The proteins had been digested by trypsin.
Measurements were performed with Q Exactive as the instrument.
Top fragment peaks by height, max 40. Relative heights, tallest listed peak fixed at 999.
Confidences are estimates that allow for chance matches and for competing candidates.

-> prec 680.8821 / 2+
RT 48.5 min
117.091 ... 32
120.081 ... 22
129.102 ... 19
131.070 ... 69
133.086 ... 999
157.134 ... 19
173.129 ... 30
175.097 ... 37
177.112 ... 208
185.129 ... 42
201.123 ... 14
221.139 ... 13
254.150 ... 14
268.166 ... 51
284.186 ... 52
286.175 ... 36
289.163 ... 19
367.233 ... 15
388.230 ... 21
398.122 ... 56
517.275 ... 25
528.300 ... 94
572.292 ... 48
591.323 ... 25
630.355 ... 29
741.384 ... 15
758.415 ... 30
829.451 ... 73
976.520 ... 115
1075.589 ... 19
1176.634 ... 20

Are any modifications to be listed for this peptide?
No, there is none to report.

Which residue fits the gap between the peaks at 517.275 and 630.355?
With a residue mass of 113.084, leucine or isoleucine (L/I) matches the gap of 113.080.

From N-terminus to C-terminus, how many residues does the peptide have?
It has 13 residues.

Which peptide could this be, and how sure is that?
#1 IATVFAQLEVGGR	99%

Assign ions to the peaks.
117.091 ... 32 [?]
120.081 ... 22 [imm F]
129.102 ... 19 [?]
131.070 ... 69 [?]
133.086 ... 999 [?]
157.134 ... 19 [a2]
173.129 ... 30 [?]
175.097 ... 37 [?]
177.112 ... 208 [?]
185.129 ... 42 [b2]
201.123 ... 14 [?]
221.139 ... 13 [?]
254.150 ... 14 [?]
268.166 ... 51 [b3-18]
284.186 ... 52 [?]
286.175 ... 36 [b3]
289.163 ... 19 [y3]
367.233 ... 15 [b4-18]
388.230 ... 21 [y4]
398.122 ... 56 [?]
517.275 ... 25 [y5]
528.300 ... 94 [?]
572.292 ... 48 [?]
591.323 ... 25 [?]
630.355 ... 29 [y6]
741.384 ... 15 [y7-17]
758.415 ... 30 [y7]
829.451 ... 73 [y8]
976.520 ... 115 [y9]
1075.589 ... 19 [y10]
1176.634 ... 20 [y11]

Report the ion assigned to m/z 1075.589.
m/z 1075.589 is due to y10, that is, the last 10 residues (VFAQLEVGGR), charge 1+.

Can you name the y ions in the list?
y3, y4, y5, y6, y7, y8, y9, y10 and y11.

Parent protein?
acyl-CoA oxidase (MXAN_6432, Q1CYG7), residues 221 to 233.